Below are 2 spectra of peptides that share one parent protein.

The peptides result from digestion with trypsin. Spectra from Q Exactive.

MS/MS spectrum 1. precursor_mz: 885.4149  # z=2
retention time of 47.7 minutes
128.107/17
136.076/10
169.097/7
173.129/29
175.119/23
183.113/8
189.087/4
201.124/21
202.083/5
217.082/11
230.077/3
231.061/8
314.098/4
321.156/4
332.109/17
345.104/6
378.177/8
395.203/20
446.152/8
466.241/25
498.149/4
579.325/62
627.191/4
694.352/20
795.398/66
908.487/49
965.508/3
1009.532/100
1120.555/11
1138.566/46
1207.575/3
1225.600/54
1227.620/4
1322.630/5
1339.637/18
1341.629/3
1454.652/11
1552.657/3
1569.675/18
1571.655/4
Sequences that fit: {"VTDDNSETLTDLAGYR": 0.99}
Fragment matches:
136.08 → Y immonium
173.13 → a2
175.12 → y1
183.11 → b2-H2O
189.09 → internal TD-CO
201.12 → b2
202.08 → internal NS
217.08 → internal TD
230.08 → internal DN
231.06 → internal DD
314.10 → internal TDD-H2O
321.16 → y2-NH3
332.11 → internal TDD
345.10 → internal DDN
378.18 → y3-NH3
395.20 → y3
446.15 → internal TDDN
466.24 → y4
579.33 → y5
694.35 → y6
795.40 → y7
908.49 → y8
1009.53 → y9
1120.56 → y10-H2O
1138.57 → y10
1225.60 → y11
1322.63 → y12-NH3
1339.64 → y12
1552.66 → y14-NH3

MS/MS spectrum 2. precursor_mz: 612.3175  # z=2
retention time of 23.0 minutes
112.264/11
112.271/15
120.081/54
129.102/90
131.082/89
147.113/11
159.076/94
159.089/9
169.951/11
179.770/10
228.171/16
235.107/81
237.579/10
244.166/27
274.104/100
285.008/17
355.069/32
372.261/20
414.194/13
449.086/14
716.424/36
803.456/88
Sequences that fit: {"SADFSSGTVKPK": 0.99}
Fragment matches:
120.08 → F immonium
129.10 → y1-H2O
131.08 → a2
147.11 → y1
159.08 → b2
228.17 → internal VK
235.11 → internal FS
244.17 → y2
274.10 → b3
372.26 → y3
716.42 → y7
803.46 → y8

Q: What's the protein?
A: Trans-2-enoyl-CoA reductase [NADH] (fabV, S5ZPF0, Treponema pedis).

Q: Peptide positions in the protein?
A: SADFSSGTVKPK (35-46), VTDDNSETLTDLAGYR (357-372).

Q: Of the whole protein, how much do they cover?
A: Sequence coverage is 7% (28 of 398 residues).